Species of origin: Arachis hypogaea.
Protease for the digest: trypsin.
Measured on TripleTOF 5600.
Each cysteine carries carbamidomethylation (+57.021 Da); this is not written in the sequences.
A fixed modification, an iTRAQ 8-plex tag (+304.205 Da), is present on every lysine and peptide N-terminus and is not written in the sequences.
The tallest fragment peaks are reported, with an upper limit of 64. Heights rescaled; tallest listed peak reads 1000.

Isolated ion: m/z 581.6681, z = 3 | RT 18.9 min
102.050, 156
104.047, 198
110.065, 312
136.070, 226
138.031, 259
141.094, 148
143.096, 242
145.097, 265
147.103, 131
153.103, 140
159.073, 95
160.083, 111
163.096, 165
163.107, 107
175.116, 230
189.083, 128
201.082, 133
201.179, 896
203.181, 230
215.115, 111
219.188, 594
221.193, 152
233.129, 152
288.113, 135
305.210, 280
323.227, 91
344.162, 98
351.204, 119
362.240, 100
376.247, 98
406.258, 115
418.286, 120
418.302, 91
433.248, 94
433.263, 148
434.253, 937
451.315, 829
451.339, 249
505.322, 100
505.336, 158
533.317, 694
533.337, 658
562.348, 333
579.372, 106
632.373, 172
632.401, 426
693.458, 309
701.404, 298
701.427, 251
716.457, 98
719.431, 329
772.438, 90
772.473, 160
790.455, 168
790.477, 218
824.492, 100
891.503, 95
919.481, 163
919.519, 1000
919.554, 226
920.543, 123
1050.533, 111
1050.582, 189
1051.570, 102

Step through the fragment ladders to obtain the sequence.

Since the precursor at m/z 581.6681 has charge 3+, its neutral mass is 1741.982 Da.

Take water plus a proton (19.018) as the start and read the y series from the C-terminus:
y1 451.315: +432.297 = K(+304.21)
y3 693.458: +242.143 = possibly E + L/I (order not shown)
y4 824.492: +131.034 = M
Subtract the last y ion from the whole peptide (MH+): 918.50 = unidentified residues

From a start of one proton (1.007), the b ions read from the N-terminal end:
b1 434.253: +433.246 = E with the terminal +304.21
b2 533.317: +99.064 = V
b3 632.401: +99.084 = V
b4 719.431: +87.030 = S
b5 790.455: +71.024 = A
b7 1050.533: +260.078 = possibly E + M (order not shown)
Whole peptide (MH+, less water) minus the last b ion: 674.45 = unidentified residues

Across the two ladders, b 790.455 to the complement of y 824.492: 129.05 = E

From these steps alone: EVVSAEM[gap 242.143]K.

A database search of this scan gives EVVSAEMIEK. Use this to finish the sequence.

IE accounts for the 242.143 gap (calc. 242.127).
The whole peptide comes to 1741.975 Da, against 1741.982 measured.

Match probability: 99%
Marked peaks: 919.519 b(6) | 434.253 b(1) | 451.315 y(1) | 533.317 b(2) | 632.401 b(3) | 562.348 y(2)-H2O | 719.431 b(4) | 693.458 y(3) | 701.404 b(4)-H2O | 790.455 b(5) | 406.258 a(1) | 1050.533 b(7) | 505.322 a(2) | 824.492 y(4) | 772.438 b(5)-H2O